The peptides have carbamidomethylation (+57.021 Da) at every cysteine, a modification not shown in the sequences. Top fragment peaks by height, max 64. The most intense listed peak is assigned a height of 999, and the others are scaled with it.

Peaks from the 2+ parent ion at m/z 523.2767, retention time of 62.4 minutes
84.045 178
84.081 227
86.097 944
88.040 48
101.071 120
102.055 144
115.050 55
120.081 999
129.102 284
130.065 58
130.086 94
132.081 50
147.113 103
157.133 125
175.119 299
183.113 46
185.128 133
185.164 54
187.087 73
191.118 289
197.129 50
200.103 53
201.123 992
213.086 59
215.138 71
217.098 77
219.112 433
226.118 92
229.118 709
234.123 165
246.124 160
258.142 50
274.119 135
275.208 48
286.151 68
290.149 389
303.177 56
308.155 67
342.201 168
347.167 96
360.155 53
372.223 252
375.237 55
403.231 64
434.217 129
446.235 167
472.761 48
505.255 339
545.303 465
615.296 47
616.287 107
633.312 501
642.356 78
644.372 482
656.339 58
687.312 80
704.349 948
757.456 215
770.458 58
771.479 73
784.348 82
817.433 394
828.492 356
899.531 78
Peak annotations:
ion	m/z
y1 +R	175.119
y2 +Q	303.177
y3 +M	434.217
y4 +A	505.255
y5 +Q	633.312
y6 +A	704.349
y7 +L	817.433
b2 +DL	229.118
b3 +L	342.201
y2-NH3	286.151
y5-NH3	616.287
a1	88.040
a2	201.123
internal-LA-CO	157.133
internal-LA	185.128
internal-AQ	200.103
immonium Q-NH3	84.045
immonium L/I	86.097
immonium Q	101.071
First choice: DLLAQAMQR, probability 0.99
Mods: none | Monoisotopic mass: 1044.5386 Da | Precursor mass error: +0.2 ppm | Explained intensity: 47% | Cleavages seen: 7 of 8 | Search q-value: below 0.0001 | Protein: Ribonuclease Y (rny, Q8DVK7) | Residues: 207-215 | Species: Streptococcus mutans | Precursor neutral mass: 1044.539 Da
Probably co-isolated: FAALVVVGDR/2 at m/z 523.80, with b2 219.112, b3 290.149, y3 347.167, b4 403.231, y4 446.235, y5 545.303, y6 644.372, b8 757.456, y8 828.492, y9 899.531

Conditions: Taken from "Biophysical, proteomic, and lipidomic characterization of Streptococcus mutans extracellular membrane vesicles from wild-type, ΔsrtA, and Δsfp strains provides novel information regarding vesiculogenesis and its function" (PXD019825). In terms of species, the sample is from Streptococcus mutans serotype C. Conditions of this sample: material: cytoplasmic membrane; medium: Terleckyj defined medium; genotype: wild type. The proteins had been digested by trypsin. The data come from Q Exactive HF.